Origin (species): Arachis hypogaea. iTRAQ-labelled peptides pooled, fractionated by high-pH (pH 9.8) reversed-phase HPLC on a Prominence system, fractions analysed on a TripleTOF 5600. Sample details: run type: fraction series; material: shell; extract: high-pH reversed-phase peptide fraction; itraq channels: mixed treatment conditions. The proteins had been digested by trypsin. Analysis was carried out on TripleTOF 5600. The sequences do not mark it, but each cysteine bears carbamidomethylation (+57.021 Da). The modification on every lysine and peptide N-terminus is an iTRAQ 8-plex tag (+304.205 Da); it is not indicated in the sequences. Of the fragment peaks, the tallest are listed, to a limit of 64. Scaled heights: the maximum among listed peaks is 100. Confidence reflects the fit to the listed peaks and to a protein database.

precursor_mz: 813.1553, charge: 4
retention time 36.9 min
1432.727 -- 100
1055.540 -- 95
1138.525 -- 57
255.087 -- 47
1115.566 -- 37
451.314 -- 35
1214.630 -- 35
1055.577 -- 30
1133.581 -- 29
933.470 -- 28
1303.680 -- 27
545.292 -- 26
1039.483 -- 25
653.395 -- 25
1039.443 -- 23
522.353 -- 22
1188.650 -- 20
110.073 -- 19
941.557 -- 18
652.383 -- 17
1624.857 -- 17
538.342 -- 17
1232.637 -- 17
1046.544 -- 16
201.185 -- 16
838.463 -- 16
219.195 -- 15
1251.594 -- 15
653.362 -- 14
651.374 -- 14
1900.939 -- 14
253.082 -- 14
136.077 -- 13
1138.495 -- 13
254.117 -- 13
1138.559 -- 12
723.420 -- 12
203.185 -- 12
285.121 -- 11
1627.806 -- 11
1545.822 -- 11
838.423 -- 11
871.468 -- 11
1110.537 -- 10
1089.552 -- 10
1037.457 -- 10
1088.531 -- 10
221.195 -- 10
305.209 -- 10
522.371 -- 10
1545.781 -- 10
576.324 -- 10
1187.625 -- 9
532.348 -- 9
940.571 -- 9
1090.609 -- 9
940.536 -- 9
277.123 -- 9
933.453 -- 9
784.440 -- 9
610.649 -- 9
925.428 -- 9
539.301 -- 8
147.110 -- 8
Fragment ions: 1432.73 (b10); 1055.54 (y7); 1115.57 (b7-H2O); 451.31 (y1); 1214.63 (b8-H2O); 1133.58 (b7); 933.47 (b5); 1303.68 (b9); 653.40 (y3); 522.35 (y2); 110.07 (imm H); 1232.64 (b8); 1046.54 (b6); 1900.94 (b15-H2O); 136.08 (imm Y); 1545.82 (b11); 871.47 (y5); 1089.55 (b17-NH3 2+); 305.21 (cleaved tag); 784.44 (y4); 539.30 (b2)
Interpretation: AYHEQLSVAEITNSAFEPSSMMAK
Certainty: high, 99%
Mods: only the fixed ones; Theoretical neutral mass: 3248.6307 Da; Share of listed intensity explained: 47%; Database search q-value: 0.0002; From protein: Tubulin alpha chain (Ahy_A07g033303, A0A445BU13); Organism: Arachis hypogaea; Precursor neutral mass: 3248.592 Da